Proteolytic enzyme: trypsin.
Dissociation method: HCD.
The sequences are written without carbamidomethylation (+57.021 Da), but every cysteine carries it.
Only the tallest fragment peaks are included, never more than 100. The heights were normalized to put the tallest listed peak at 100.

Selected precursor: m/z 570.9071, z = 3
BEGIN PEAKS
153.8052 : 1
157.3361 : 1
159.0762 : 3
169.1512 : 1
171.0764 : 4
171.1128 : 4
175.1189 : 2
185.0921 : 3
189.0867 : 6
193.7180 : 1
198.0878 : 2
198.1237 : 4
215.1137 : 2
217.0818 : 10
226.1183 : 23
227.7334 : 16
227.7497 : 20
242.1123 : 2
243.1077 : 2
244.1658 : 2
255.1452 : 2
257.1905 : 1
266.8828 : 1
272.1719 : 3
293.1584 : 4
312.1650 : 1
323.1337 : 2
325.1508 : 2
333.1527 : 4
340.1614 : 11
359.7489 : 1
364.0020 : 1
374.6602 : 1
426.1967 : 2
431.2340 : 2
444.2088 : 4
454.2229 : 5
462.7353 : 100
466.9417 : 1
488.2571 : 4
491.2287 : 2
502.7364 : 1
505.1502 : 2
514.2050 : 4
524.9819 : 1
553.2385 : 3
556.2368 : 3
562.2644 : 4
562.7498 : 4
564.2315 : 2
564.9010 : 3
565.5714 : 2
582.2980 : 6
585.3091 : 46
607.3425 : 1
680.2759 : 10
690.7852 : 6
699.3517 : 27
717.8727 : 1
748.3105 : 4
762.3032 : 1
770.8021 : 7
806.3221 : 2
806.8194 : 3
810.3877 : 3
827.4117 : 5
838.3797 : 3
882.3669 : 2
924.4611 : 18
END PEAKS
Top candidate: VACTCDQKPCSCPK (probable, 90%)
Modifications: only the fixed ones | Calculated mass: 1709.6994 Da | Precursor error: +0.1 ppm | Cleavages seen: 7 of 13 | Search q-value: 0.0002 | Observed mass: 1709.699 Da
Annotated peaks: 770.80 y12²⁺, 690.79 y11²⁺, 171.11 b2, 748.31 y6, 514.21 y12³⁺, 806.82 y13²⁺ M+1, 564.90 prec-H2O³⁺, 244.17 y2, 806.32 y13²⁺, 491.23 y4, 502.74 y8²⁺, 374.66 y6²⁺
Probable co-eluting peptide: SEPQNPGGAAGR (2+, m/z 570.77): 175.12 y1, 217.08 b2, 431.23 y5, 488.26 y6, 556.24 b5, 585.31 y7, 699.35 y8, 827.41 y9, 924.46 y10